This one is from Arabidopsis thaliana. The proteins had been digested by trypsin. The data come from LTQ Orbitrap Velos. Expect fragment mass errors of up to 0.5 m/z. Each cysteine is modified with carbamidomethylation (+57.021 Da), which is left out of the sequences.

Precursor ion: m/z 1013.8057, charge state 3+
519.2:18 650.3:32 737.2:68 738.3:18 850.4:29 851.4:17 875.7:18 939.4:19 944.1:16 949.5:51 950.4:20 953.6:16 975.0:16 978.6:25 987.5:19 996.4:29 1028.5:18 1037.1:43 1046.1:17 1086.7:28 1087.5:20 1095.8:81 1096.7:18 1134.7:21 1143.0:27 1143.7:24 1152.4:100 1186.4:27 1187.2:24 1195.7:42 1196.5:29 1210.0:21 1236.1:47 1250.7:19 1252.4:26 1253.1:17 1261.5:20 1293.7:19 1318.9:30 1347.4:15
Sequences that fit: {"ALYDAELSQMQTHISDTSVVLSMDNN(+0.98)R": "50%", "ALYDAELSQMQTHISDTSVVLSMDN(+0.98)NR": "40%"}
The peaks do not settle the modification site.
Observed mass: 3038.395 Da
Labelled peaks (first sequence):
519.2 18 y(4)
650.3 32 y(5)
737.2 68 y(6)
738.3 18 y(6)+i
850.4 29 y(7)
851.4 17 y(7)+i
875.7 18 ?
939.4 19 ?
944.1 16 b(17)-18(2+)
949.5 51 y(8)
950.4 20 y(8)+i
953.6 16 ?
975.0 16 ?
978.6 25 ?
987.5 19 b(18)-18(2+)
996.4 29 b(18)(2+)
1028.5 18 ?
1037.1 43 b(19)-18(2+)
1046.1 17 b(19)(2+)
1086.7 28 b(20)-18(2+)
1087.5 20 ?
1095.8 81 b(20)(2+)
1096.7 18 ?
1134.7 21 ?
1143.0 27 ?
1143.7 24 ?
1152.4 100 b(21)(2+)
1186.4 27 ?
1187.2 24 ?
1195.7 42 b(22)(2+)
1196.5 29 ?
1210.0 21 ?
1236.1 47 ?
1250.7 19 b(11)
1252.4 26 ?
1253.1 17 ?
1261.5 20 b(23)(2+)
1293.7 19 ?
1318.9 30 b(24)(2+)
1347.4 15 ?